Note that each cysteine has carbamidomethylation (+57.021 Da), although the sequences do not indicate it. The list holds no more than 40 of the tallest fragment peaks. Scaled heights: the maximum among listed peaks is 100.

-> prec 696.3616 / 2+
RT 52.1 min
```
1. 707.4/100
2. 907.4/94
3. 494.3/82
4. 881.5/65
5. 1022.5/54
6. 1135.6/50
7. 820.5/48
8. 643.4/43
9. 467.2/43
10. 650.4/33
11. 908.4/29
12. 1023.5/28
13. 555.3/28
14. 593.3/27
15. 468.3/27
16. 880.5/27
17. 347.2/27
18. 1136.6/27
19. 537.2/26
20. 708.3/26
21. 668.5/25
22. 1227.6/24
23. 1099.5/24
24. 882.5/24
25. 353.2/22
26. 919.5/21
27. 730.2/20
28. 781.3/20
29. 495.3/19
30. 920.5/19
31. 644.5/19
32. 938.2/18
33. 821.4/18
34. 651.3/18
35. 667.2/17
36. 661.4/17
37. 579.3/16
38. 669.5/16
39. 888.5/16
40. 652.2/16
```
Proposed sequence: QQLDSINVFAEK (secure)
Elemental formula: C61H98N16O21
Matched intensity: 71%
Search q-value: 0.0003
Organism: Trypanosoma cruzi
Neutral mass: 1390.709 Da
Order not shown by the fragments: A10-K12
Annotated peaks: 347.2 = y3+; 494.3 = y4+; 593.3 = y5+; 707.4 = y6+; 820.5 = y7+; 907.4 = y8+; 1022.5 = y9+; 1135.6 = y10+; 353.2 = b3-NH3+; 467.2 = b4-H2O+; 555.3 = b5-NH3+; 781.3 = b7-H2O+; 880.5 = b8-H2O+; 881.5 = b8-NH3+; 1099.5 = b10-NH3+; 1227.6 = b11-H2O+; 495.3 = y4+ 13C; 708.3 = y6+ 13C; 821.4 = y7+ 13C; 882.5 = b8-NH3+ 13C; 908.4 = y8+ 13C; 1023.5 = y9+ 13C; 1136.6 = y10+ 13C

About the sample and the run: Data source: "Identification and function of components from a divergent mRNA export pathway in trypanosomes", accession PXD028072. Sampled organism(s): Trypanosoma cruzi Dm28c. Sample conditions: strain: Dm28c; genotype: wild type. The digesting enzyme was trypsin. The experiment used LTQ Orbitrap XL ETD as its mass spectrometer. The fragment scans are low resolution (about ±0.5 m/z).